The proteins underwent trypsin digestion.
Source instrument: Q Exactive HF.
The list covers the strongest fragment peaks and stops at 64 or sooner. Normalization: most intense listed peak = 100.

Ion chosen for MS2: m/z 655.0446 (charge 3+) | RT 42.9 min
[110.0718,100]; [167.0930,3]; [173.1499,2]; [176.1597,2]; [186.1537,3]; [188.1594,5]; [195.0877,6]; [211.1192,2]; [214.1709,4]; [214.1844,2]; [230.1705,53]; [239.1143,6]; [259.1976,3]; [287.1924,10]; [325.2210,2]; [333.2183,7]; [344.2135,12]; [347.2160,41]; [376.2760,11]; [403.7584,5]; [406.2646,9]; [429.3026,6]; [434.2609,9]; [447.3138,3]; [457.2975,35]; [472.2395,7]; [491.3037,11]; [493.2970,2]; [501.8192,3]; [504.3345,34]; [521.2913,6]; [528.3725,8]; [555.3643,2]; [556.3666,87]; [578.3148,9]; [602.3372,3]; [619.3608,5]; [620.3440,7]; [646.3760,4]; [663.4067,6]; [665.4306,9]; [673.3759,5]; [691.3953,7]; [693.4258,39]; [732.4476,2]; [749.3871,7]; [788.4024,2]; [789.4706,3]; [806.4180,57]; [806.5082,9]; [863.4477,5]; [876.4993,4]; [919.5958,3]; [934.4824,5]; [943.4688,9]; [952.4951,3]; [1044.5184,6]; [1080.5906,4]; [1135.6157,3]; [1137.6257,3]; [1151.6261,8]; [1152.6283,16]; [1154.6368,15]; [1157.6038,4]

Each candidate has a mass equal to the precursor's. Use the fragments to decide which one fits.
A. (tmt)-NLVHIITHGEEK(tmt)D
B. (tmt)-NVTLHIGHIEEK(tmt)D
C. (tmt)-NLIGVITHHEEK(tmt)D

It's A: (tmt)-NLVHIITHGEEK(tmt)D. Matched b and y ions per candidate: 16 for A, 4 for B and 5 for C.

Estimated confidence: probable, 90%
Labelled peaks: y2+ (491.3037); y3+ (620.3440); y4+ (749.3871); y5+ (806.4180); y6+ (943.4688); y6++ (472.2395); y7+ (1044.5184); y8+ (1157.6038); b1+ (344.2135); b2+ (457.2975); b3+ (556.3666); b4+ (693.4258); b4++ (347.2160); b5+ (806.5082); b5++ (403.7584); b6+ (919.5958); y3-H2O+ (602.3372); y5-H2O+ (788.4024); b7-H2O++ (501.8192); a2+ (429.3026); a3+ (528.3725); a4+ (665.4306); internal HG-CO (167.0930); internal HG (195.0877); internal TH-CO (211.1192); internal TH (239.1143); internal GEEK(tmt) (673.3759); immonium H (110.0718); tag ion (230.1705)
Likely also present: (tmt)-GFSGLDGAK(tmt)/2 at m/z 655.38, with y1+ (376.2760); b2+ (434.2609); y2+ (447.3138); y3+ (504.3345); b3+ (521.2913); b4+ (578.3148); y4+ (619.3608); b5+ (691.3953); y5+ (732.4476); y6+ (789.4706); b7+ (863.4477); y7+ (876.4993); b8+ (934.4824)